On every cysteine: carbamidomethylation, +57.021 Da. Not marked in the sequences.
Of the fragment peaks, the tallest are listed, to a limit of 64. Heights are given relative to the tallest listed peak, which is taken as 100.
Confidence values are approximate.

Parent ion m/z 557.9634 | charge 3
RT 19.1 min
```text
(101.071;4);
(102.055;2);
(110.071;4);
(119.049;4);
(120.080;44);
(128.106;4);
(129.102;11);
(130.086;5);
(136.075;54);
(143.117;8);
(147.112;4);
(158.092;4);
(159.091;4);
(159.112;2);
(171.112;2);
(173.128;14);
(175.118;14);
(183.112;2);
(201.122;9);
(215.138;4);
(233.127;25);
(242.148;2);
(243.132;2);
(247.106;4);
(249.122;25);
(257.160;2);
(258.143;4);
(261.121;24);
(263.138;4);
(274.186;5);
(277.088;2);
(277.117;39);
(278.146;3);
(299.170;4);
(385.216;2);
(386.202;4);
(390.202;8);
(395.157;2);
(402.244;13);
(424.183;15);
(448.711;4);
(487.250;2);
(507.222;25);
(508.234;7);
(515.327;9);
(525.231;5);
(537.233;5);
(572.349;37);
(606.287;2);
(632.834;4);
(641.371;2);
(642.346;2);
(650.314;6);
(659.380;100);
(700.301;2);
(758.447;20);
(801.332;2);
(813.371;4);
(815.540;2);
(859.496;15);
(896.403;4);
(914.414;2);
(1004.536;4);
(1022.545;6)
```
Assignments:
  175.118 y1 +R
  274.186 y2 +V
  402.244 y3 +Q
  515.327 y4 +I
  572.349 y5 +G
  659.380 y6 +S
  758.447 y7 +V
  859.496 y8 +T
  277.117 b2 +FE
  390.202 b3 +I
  487.250 b4 +P
  650.314 b5 +Y
  813.371 b6 +Y
  158.092 y1-NH3
  257.160 y2-NH3
  385.216 y3-NH3
  641.371 y6-H2O
  632.834 y11-H2O++
  249.122 a2
  143.117 GI-CO internal
  171.112 GI internal
  173.128 TV-CO internal
  183.112 TV-H2O internal
  201.122 TV internal
  215.138 EI-CO internal
  233.127 PY-CO internal
  242.148 IQ internal
  243.132 EI internal
  258.143 SGI internal
  261.121 PY internal
  299.170 GIQ internal
  386.202 SGIQ internal
  424.183 PYY internal
  525.231 PYYT internal
  101.071 imm. Q
  102.055 imm. E
  120.080 imm. F
  136.075 imm. Y
Hits: {"FEIPYYTVSGIQVR": 0.99}
Modifications: none
Elemental formula: C79H118N18O22
Theoretical neutral mass: 1670.8668 Da
Intensity explained: 82%
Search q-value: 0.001
From protein: AP-1 complex subunit mu (apm1, Q54HS9)
Residues: 385-398
Taxon: Dictyostelium discoideum
Residues whose order the peaks leave open: F1-E2

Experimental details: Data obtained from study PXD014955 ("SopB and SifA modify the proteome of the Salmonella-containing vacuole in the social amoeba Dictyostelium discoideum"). The study's record names Dictyostelium discoideum and Salmonella enterica subsp. enterica serovar Typhimurium str. 14028S. Experimental condition: fraction: gel slice 6. The protein sample was treated with trypsin for digestion. For these measurements the instrument was Q Exactive and fragmentation was done by HCD.